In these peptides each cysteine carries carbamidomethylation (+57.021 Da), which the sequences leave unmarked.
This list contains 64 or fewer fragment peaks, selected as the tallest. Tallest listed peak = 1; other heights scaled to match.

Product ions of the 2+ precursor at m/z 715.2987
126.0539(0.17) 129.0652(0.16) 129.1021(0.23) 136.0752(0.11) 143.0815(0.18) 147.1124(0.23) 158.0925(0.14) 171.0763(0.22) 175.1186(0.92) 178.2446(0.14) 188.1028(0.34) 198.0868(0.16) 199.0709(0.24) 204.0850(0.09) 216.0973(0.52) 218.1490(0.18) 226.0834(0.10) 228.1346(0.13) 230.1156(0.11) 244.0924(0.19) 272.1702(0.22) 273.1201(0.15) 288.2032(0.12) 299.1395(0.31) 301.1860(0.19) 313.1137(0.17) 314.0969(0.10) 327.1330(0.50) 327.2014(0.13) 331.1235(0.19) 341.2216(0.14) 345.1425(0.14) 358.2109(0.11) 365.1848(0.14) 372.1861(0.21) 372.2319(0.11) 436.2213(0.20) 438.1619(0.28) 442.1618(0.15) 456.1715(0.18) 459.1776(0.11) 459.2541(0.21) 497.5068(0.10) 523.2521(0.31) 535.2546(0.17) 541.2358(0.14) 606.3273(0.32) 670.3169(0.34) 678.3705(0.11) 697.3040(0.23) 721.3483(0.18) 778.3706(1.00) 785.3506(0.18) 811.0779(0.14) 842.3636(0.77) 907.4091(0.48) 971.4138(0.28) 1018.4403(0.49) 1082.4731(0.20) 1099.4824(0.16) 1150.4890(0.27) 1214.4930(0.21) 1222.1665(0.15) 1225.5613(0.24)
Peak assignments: 147.1124 y1 +K, 218.1490 y2 +A, 365.1848 y3 +M(ox), 436.2213 y4 +A, 523.2521 y5 +S, 670.3169 y6 +F, 785.3506 y7 +D, 842.3636 y8 +G, 971.4138 y9 +E, 1099.4824 y10 +Q, 1214.4930 y11 +D, 216.0973 b2 +NT, 331.1235 b3 +D, 459.1776 b4 +Q, 129.1021 y1-H2O, 301.1860 y3-CH4SO, 459.2541 y5-CH4SO, 721.3483 y7-CH4SO, 778.3706 y8-CH4SO, 907.4091 y9-CH4SO, 541.2358 y10-H2O 2+, 198.0868 b2-H2O, 199.0709 b2-NH3, 313.1137 b3-H2O, 314.0969 b3-NH3, 442.1618 b4-NH3, 188.1028 a2
Suggested sequence: NTDQEGDFSAM(ox)AK - 99%
Modified residues: oxidation on M11; Calculated monoisotopic mass: 1428.5827 Da; Mass error: +0.1 ppm; Bonds covered: 11 of 12; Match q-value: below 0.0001; Protein: Cilia- and flagella-associated protein 58 central coiled coil domain-containing protein (g.34947, A0A1B6ES40); Residues: 163-175; Precursor neutral mass: 1428.583 Da; Residues whose order the peaks leave open: N1-T2

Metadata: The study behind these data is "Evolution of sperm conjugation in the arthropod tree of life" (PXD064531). Conditions of this sample: organism: Cuerna striata; material: spermatostyles (pooled from several males); extract: SDS-PAGE gel slice, in-gel tryptic digest; fraction: gel slice 2. The protease used was trypsin. Measured on Orbitrap Fusion Lumos.